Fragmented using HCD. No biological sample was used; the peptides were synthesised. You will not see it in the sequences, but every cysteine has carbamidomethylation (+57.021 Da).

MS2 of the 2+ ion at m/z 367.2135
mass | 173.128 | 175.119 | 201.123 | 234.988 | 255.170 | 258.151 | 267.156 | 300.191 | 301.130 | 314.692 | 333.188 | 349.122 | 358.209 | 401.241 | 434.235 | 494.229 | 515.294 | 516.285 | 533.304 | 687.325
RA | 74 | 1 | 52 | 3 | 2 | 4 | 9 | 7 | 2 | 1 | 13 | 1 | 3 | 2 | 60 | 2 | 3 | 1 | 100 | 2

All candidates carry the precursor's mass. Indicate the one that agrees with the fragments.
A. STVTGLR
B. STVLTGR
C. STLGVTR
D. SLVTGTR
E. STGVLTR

D

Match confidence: 0.95
Peak assignments: y1 175.119 | y3 333.188 | y4 434.235 | y5 533.304 | y5^2 267.156 | b2 201.123 | b3 300.191 | b4 401.241 | y5-H2O 515.294 | y5-H2O^2 258.151 | y6-H2O^2 314.692 | a2 173.128 | precursor-H2O^2 358.209